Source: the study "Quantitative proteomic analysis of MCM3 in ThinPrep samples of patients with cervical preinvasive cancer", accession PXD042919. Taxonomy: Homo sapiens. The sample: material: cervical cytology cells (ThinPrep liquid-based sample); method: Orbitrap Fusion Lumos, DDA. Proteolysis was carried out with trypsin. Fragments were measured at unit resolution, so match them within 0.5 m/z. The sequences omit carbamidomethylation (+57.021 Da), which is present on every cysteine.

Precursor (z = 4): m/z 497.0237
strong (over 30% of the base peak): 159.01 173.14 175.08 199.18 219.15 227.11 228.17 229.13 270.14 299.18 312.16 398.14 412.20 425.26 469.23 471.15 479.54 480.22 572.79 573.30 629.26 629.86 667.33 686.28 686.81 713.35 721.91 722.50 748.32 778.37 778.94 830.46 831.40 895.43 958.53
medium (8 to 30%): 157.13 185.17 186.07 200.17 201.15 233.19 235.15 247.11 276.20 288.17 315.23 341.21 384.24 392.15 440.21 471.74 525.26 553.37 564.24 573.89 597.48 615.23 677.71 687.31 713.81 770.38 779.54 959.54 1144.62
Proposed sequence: AASSLLANLWQYNKLHR (prob. 99%)
PTMs: none; Formula: C90H141N27O24; Precursor error: +0.7 ppm; Bond coverage: 13 of 16; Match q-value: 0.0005; Protein: Plakophilin-3 (PKP3, Q9Y446); Location: 766-782; Neutral mass: 1984.066 Da
Assignments:
mz,ion
175.08,y1
312.16,y2
425.26,y3
553.37,y4
667.33,y5
830.46,y6
958.53,y7
1144.62,y8
572.79,y8^2
629.26,y9^2
686.28,y10^2
721.91,y11^2
778.37,y12^2
615.23,y15^3
525.26,b6-18
412.20,b9-18^2 or b5-18
159.01,immonium W
831.40,y6+i
959.54,y7+i